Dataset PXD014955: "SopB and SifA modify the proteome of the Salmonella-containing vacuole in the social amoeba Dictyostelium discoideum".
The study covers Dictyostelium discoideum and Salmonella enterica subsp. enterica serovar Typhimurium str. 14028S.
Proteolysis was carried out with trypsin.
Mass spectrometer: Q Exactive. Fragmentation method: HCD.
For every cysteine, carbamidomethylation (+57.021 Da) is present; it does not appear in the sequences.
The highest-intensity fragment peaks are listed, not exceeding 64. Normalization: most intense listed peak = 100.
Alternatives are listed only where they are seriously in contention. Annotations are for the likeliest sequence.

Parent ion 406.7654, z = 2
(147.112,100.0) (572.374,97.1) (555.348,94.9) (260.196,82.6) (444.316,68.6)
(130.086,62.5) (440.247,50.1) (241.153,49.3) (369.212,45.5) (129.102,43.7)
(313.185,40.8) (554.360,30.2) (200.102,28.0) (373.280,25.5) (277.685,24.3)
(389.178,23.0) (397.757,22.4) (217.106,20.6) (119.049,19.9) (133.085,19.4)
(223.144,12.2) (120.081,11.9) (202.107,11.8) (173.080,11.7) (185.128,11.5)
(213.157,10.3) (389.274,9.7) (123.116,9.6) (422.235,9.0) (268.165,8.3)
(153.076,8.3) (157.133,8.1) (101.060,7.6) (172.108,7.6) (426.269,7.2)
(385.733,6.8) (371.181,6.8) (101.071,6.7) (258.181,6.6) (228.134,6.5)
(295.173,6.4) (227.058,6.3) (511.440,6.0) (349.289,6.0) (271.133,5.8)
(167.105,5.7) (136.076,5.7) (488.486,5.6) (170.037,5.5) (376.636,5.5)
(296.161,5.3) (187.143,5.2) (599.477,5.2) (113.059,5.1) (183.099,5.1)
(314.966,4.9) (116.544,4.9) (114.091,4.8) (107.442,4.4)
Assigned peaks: [(147.112, "y1"), (260.196, "y2"), (373.280, "y3"), (444.316, "y4"), (572.374, "y5"), (241.153, "b2"), (369.212, "b3"), (440.247, "b4"), (129.102, "y1-18"), (130.086, "y1-17"), (555.348, "y5-17"), (223.144, "b2-18"), (422.235, "b4-18"), (114.091, "a1"), (213.157, "a2"), (397.757, "p-18^2"), (157.133, "internal-AI-28"), (172.108, "internal-QA-28"), (185.128, "internal-AI"), (200.102, "internal-QA"), (228.134, "internal-VQ"), (313.185, "internal-QAI"), (426.269, "internal-QAIL"), (101.071, "imm Q")]
Top hit: (fo)-LVQAILK
Assignment confidence: good, 90%
Chemical formula: C38H69N9O10
Bond coverage: 5 of 6
Observed mass: 811.516 Da
Residues whose order the peaks leave open: L1-V2